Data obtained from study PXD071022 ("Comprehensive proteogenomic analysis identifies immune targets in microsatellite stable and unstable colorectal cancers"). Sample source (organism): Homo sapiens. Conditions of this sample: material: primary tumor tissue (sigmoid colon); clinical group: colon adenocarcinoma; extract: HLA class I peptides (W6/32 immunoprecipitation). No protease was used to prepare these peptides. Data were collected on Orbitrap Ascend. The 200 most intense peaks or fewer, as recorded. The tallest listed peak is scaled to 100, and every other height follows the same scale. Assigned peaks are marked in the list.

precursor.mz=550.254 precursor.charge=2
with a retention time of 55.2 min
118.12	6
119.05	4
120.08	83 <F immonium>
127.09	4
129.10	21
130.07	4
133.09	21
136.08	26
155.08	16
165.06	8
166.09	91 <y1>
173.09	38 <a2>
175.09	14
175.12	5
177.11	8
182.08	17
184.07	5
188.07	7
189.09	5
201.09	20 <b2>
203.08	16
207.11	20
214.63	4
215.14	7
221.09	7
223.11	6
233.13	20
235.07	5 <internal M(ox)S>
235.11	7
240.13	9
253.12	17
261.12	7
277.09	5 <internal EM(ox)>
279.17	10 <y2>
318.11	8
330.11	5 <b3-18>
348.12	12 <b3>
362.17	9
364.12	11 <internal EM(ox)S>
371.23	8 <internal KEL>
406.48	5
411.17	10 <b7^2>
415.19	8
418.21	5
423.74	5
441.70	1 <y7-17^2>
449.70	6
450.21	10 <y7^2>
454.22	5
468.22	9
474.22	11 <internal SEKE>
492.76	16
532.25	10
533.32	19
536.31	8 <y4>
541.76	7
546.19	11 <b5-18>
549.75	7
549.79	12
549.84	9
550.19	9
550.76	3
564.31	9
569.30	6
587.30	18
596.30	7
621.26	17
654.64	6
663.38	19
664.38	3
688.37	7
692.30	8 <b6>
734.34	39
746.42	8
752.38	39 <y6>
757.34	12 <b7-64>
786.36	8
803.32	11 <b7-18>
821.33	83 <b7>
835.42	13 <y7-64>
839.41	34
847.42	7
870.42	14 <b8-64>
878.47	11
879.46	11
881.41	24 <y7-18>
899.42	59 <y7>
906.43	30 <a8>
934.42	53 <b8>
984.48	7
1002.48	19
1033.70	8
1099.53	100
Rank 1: AEM(ox)SEKELF
P(correct): 0.99
Alternatives: n/a
Modifications: oxidation on M3
Formula: C47H74N10O18S
Explained intensity: 47%
Bonds covered: 6 of 8
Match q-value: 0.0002
Species: Homo sapiens
Order not fixed by the main ion series: A1-E2, S4-E5